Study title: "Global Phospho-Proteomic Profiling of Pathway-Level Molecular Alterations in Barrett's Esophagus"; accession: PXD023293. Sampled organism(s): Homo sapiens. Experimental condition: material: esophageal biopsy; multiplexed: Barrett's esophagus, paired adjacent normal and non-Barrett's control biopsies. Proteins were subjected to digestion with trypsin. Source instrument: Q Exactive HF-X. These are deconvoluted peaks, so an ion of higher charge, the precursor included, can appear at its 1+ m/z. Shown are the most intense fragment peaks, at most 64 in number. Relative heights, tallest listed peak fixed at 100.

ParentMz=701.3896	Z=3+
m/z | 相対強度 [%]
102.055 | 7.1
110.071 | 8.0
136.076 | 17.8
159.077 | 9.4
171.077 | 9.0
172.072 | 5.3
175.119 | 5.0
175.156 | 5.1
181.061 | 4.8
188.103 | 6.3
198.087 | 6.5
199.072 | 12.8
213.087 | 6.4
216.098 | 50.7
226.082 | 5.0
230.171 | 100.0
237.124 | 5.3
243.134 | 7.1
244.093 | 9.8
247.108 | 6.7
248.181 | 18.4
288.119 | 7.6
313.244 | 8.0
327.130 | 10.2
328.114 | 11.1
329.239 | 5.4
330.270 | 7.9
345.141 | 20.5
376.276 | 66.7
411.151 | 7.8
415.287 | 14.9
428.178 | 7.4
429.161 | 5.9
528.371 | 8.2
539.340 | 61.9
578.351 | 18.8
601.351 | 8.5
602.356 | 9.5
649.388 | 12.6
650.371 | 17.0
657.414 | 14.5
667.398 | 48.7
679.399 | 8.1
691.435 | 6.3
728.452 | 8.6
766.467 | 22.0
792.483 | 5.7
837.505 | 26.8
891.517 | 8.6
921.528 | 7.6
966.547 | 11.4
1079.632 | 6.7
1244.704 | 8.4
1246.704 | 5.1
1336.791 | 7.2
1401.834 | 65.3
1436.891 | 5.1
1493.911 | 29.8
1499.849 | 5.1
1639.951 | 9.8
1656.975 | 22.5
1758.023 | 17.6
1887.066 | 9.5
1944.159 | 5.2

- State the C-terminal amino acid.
  Lysine [K].

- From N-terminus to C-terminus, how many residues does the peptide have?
  The peptide is 14 residues long.

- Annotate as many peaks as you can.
  376.276 (y1), 539.340 (y2), 667.398 (y3), 766.467 (y4), 837.505 (y5), 966.547 (y6), 1079.632 (y7), 1436.891 (y8), 1493.911 (y9), 1656.975 (y10), 1758.023 (y11), 1887.066 (y12), 216.098 (b2), 345.141 (b3), 649.388 (y3-H2O), 650.371 (y3-NH3), 1639.951 (y10-NH3), 198.087 (b2-H2O), 199.072 (b2-NH3), 327.130 (b3-H2O), 328.114 (b3-NH3), 428.178 (b4-H2O), 429.161 (b4-NH3), 188.103 (a2), 226.082 (internal NE-H2O), 243.134 (internal LE), 244.093 (internal NE), 415.287 (internal GK[TMT6plex]), 528.371 (internal GK[TMT6plex]L), 578.351 (internal YGK[TMT6plex]), 657.414 (internal GK[TMT6plex]LE), 679.399 (internal TYGK[TMT6plex]), 691.435 (internal YGK[TMT6plex]L), 102.055 (immonium E), 136.076 (immonium Y), 230.171 (cleaved tag)

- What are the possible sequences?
  TNETYGK[TMT6plex]LEAVQYK[TMT6plex] - 99%